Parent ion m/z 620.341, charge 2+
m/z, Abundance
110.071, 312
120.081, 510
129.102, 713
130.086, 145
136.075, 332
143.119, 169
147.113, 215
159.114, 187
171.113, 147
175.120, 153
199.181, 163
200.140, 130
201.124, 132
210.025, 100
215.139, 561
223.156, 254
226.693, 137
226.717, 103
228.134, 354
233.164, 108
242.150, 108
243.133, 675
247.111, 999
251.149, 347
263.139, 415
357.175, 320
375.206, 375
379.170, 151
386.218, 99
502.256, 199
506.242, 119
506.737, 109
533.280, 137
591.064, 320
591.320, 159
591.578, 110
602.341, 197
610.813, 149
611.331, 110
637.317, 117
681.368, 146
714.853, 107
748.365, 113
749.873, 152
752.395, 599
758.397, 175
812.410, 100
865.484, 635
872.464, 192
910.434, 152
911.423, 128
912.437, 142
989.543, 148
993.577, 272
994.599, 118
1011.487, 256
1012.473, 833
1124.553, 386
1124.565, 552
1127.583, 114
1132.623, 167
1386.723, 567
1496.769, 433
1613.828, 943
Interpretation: HITDTLALKPM (98%)
Calculated monoisotopic mass: 1238.6693 Da
Explained intensity: 24%
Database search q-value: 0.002
From protein: Threonine--tRNA ligase, mitochondrial (TARS2, Q9BW92)
Protein positions: 397-407
Taxon: Homo sapiens
Observed mass: 1238.667 Da
Specificity: one end was not made by the enzyme
Fragment matches: immonium H at 110.07, a_2 at 223.16, y_2 at 247.11, b_2 at 251.15, y_3 at 375.21, precursor-H2O++ at 611.33, b_6 at 681.37, b_7 at 752.40, b_8 at 865.48, y_9 at 989.54, b_9 at 993.58

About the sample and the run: The sample material stems from Homo sapiens. Experimental condition: material: cell lysate immunoprecipitate; genotype: USP20-Flag overexpression; treatment: control IgG pull-down. The peptides come from proteins digested with trypsin. For these measurements the instrument was Orbitrap Exploris 480. These are deconvoluted peaks, so an ion of higher charge, the precursor included, can appear at its 1+ m/z.